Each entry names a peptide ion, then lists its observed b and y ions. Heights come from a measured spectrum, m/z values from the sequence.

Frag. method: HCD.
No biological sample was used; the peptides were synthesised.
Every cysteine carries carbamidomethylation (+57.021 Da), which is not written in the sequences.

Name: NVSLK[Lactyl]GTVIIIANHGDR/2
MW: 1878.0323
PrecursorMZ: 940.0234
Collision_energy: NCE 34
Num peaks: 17
175.119 37 y1
214.119 38 b2
301.151 17 b3
347.167 7 y3
484.226 5 y4
598.269 12 y5
614.351 6 b5
669.306 28 y6
782.390 24 y7
895.474 32 y8
1008.559 43 y9
1107.627 23 y10
1208.675 20 y11
1265.696 100 y12
1465.812 39 y13
1578.896 8 y14
1665.928 14 y15

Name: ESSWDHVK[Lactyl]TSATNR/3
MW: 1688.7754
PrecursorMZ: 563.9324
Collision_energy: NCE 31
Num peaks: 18
175.119 100 y1
217.082 5 b2
289.162 2 y2
390.210 10 y3
425.225 2 y7²⁺
461.247 18 y4
521.235 5 b8²⁺
548.279 28 y5
600.802 7 y10²⁺
649.326 26 y6
693.842 9 y11²⁺
737.358 15 y12²⁺
780.874 8 y13²⁺
841.348 5 b7
849.442 11 y7
948.511 4 y8
1085.570 1 y9
1200.597 1 y10

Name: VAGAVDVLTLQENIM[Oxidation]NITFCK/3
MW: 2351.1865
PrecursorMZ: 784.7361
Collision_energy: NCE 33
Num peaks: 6
147.113 47 y1
171.113 43 b2
228.134 100 b3
299.171 34 b4
513.267 30 b6
920.471 33 y15²⁺

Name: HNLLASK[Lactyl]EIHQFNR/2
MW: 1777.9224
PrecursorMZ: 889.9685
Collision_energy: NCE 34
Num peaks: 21
175.119 42 y1
252.109 100 b2
365.193 46 b3
436.230 17 y3
478.277 24 b4
549.314 17 b5
564.289 15 y4
701.348 33 y5
707.875 8 y11²⁺
814.432 29 y6
821.439 8 y13²⁺
943.474 19 y7
965.505 19 b8
1078.589 12 b9
1143.591 19 y8
1215.648 7 b10
1230.623 62 y9
1301.660 96 y10
1414.744 75 y11
1527.828 50 y12
1641.871 23 y13

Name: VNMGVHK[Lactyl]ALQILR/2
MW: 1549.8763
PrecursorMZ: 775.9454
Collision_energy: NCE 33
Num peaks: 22
175.119 53 y1
214.119 34 b2
288.203 15 y2
401.287 6 y3
402.181 17 b4
525.825 54 y8²⁺
529.346 12 y4
603.870 7 y10²⁺
638.308 17 b6
642.430 11 y5
669.390 30 y11²⁺
713.467 56 y6
726.411 19 y12²⁺
838.424 12 b7
909.461 8 b8
913.583 70 y7
1050.642 100 y8
1149.710 9 y9
1150.604 6 b10
1206.732 36 y10
1263.688 9 b11
1337.772 17 y11

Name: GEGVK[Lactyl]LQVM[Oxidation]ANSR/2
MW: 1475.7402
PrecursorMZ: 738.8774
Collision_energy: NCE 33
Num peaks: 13
175.119 37 y1
187.071 19 b2
244.093 52 b3
343.161 12 b4
376.194 10 y3
447.231 24 y4
543.277 8 b5
567.800 13 y9²⁺
594.266 31 y5
693.335 33 y6
821.393 72 y7
934.477 100 y8
1134.594 54 y9